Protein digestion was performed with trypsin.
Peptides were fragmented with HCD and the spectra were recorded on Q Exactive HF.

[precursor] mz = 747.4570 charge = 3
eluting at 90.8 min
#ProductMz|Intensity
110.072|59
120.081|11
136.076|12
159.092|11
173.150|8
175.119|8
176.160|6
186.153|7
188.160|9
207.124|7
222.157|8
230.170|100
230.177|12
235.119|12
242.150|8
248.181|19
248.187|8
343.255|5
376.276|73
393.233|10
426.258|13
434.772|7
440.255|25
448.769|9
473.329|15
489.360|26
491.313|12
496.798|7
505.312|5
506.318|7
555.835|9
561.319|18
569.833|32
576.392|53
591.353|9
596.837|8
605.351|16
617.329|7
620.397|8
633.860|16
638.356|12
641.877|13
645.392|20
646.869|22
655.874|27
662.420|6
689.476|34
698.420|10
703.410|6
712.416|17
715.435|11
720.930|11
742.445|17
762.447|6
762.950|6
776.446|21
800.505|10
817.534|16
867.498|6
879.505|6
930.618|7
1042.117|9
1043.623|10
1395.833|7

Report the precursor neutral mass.
Neutral mass = 3 × (m/z − 1.00728) = 2239.349 Da.

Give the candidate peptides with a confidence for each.
[+229.1629]-YLRPHLEATLQLSLK[+229.1629] (high)

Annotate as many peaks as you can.
| m/z | ion |
|---|---|
| 230.170 | whole tag |
| 376.276 | y1 |
| 110.072 | immonium H |
| 576.392 | y3 |
| 689.476 | y4 |
| 569.833 | b7++ |
| 655.874 | b9++ |
| 489.360 | y2 |
| 440.255 | b5-NH3++ |
| 646.869 | b9-H2O++ |
| 776.446 | b11++ |
| 645.392 | b3-NH3 |
| 561.319 | b7-NH3++ |
| 712.416 | b10++ |
| 742.445 | b4-NH3 |
| 605.351 | b8++ |
| 817.534 | y5 |
| 136.076 | immonium Y |
| 235.119 | internal-PH |
| 800.505 | y5-NH3 |
| 393.233 | b1 |
| 448.769 | b5++ |
| 242.150 | internal-LQ |
| 596.837 | b8-NH3++ |
| 930.618 | y6 |
| 207.124 | internal-PH-CO |
| 496.798 | b6-NH3++ |
| 506.318 | b2 |
| 867.498 | b13-H2O++ |
| 703.410 | b10-H2O++ |
| 662.420 | b3 |
| 879.505 | b5-NH3 |
| 505.312 | b6++ |

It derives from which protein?
Importin-5 (IPO5, O00410), residues 250 to 264.

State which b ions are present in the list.
b1, b2, b3, b5, b6, b7, b8, b9, b10 and b11.

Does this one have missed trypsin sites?
Zero missed sites.

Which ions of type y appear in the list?
y1, y2, y3, y4, y5 and y6.